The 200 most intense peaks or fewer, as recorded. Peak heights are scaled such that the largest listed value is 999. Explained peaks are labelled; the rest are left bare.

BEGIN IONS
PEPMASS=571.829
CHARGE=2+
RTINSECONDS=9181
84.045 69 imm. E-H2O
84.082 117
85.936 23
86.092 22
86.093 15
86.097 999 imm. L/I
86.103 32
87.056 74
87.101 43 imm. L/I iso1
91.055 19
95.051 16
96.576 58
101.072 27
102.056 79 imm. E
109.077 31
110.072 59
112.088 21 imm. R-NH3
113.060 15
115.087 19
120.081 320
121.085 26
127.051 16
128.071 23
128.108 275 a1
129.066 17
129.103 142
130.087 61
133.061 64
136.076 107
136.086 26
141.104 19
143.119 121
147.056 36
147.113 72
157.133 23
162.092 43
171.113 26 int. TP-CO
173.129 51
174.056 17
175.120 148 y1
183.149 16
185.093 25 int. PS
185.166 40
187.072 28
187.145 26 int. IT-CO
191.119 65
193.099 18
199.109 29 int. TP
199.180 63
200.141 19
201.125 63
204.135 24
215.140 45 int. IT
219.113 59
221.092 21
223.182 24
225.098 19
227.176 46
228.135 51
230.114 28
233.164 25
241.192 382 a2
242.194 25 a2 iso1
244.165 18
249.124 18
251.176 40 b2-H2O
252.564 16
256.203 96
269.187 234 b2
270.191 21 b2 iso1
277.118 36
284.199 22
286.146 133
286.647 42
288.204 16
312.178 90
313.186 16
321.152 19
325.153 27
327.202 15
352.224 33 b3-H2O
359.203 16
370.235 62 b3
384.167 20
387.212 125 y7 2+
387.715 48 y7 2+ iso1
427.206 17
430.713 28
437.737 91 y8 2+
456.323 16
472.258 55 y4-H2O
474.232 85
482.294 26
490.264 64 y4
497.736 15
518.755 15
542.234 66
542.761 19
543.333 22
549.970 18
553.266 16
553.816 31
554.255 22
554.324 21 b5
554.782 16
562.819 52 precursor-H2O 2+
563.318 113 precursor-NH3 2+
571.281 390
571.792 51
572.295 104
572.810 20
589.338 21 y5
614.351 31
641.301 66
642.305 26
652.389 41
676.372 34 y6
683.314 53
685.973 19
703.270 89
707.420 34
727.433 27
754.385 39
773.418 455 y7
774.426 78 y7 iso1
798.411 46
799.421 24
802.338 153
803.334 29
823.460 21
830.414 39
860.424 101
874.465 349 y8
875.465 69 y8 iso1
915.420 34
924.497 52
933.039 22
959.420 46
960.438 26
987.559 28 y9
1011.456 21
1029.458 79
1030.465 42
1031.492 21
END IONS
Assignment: (+42.01)-LITPSVVSER
Reliability: fairly confident
Mods: acetylation on the N-terminus
Formula: C50H87N13O17
Calculated monoisotopic mass: 1141.6343 Da
Matched intensity: 45%
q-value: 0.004
Taxon: Caenorhabditis elegans
Precursor neutral mass: 1141.643 Da
Residues whose order the peaks leave open: V7-E9

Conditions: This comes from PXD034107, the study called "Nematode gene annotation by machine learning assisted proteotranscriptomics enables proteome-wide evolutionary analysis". The sample was sourced from Caenorhabditis elegans. Experimental condition: fraction: gel slice 7. Protease: trypsin. The instrument in this experiment was Q Exactive; ions were fragmented by HCD.